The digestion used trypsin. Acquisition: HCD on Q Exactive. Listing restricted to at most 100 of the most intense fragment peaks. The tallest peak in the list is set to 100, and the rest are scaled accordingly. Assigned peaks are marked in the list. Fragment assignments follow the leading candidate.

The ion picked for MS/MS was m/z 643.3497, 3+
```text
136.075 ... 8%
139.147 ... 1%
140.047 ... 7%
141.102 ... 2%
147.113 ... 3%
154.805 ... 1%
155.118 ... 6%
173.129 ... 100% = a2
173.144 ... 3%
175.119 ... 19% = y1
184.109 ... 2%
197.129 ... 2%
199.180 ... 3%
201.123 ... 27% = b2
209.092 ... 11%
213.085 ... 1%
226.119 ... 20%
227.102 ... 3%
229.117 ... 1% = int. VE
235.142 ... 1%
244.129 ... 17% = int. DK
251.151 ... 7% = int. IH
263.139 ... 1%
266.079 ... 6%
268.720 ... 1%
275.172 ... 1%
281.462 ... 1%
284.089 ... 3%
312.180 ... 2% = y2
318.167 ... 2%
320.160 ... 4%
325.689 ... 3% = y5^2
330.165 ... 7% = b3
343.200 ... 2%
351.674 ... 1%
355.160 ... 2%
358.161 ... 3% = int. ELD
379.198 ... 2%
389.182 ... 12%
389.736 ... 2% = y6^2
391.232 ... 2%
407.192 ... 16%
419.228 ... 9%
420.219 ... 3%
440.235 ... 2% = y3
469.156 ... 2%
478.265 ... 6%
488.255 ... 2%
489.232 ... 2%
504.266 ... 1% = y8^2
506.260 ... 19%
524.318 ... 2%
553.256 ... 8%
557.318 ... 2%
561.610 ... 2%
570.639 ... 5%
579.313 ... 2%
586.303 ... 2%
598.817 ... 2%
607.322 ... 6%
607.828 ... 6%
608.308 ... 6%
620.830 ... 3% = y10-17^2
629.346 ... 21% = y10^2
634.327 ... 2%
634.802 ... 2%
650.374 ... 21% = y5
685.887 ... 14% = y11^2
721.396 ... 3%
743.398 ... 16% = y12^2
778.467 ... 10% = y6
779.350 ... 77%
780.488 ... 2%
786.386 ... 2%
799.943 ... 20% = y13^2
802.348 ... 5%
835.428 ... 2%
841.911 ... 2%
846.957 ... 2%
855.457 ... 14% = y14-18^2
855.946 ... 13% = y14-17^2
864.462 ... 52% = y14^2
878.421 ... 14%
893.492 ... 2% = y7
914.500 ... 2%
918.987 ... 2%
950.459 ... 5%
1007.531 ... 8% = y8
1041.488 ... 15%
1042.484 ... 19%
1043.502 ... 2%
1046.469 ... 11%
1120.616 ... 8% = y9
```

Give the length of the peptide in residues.
16 residues.

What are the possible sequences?
TVELDIHLNDKPIQHR - secure, 99%

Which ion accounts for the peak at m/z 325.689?
The peak at m/z 325.689 is the ion y5^2, which here means the last 5 residues (PIQHR), charge 2+.

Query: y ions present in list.
y1, y2, y3, y5, y6, y7, y8, y9, y10, y11, y12, y13 and y14.

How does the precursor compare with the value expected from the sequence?
We calculate m/z 643.3498, so the error is -0.1 ppm.

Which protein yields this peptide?
Gelsolin-like domain-containing protein (NEMVEDRAFT_v1g158484, A7RGV0), residues 113 to 128.